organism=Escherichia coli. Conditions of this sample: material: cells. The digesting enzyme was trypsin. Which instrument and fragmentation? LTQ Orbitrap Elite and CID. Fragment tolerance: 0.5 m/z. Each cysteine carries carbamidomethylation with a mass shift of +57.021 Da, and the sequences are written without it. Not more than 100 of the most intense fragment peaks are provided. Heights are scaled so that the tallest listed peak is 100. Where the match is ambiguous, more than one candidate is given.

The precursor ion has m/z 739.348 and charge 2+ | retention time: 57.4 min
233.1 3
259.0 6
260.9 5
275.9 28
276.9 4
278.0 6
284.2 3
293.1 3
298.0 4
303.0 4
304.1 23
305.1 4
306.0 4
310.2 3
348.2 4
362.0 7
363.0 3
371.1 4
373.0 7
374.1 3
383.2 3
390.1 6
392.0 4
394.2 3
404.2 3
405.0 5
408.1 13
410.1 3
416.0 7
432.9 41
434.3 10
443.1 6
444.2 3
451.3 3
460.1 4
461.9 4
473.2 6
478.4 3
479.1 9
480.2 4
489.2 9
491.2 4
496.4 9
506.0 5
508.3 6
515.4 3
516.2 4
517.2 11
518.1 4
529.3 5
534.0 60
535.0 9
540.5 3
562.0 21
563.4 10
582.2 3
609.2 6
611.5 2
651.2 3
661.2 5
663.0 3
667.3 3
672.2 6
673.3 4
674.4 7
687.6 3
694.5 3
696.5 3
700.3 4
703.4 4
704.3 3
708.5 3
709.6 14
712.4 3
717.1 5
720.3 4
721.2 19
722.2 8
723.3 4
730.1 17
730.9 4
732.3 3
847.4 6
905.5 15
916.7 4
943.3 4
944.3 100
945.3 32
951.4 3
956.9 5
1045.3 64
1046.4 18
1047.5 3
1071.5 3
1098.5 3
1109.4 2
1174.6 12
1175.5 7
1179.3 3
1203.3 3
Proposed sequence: [Delta:H(2)C(2)]-NYETPDAVEASQK - very likely
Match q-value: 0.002
Order taken from the database: N1-Y2, P5-D6, E9-A10, Q12-K13
Peak assignments:
| m/z | ion |
|---|---|
| 275.9 | a2 |
| 304.1 | b2 |
| 362.0 | y3 |
| 405.0 | a3 |
| 432.9 | b3 or y4 |
| 506.0 | a4 |
| 516.2 | b4-18 |
| 517.2 | b4-17 |
| 518.1 | b4-17 13C |
| 534.0 | b4 |
| 535.0 | b4 13C |
| 562.0 | y5 |
| 661.2 | y6 |
| 730.1 | precursor-18^2 |
| 732.3 | y7 |
| 944.3 | y9 |
| 945.3 | y9 13C |
| 1045.3 | y10 |
| 1046.4 | y10 13C |
| 1174.6 | y11 |
| 1175.5 | y11 13C |
| 1203.3 | b11 |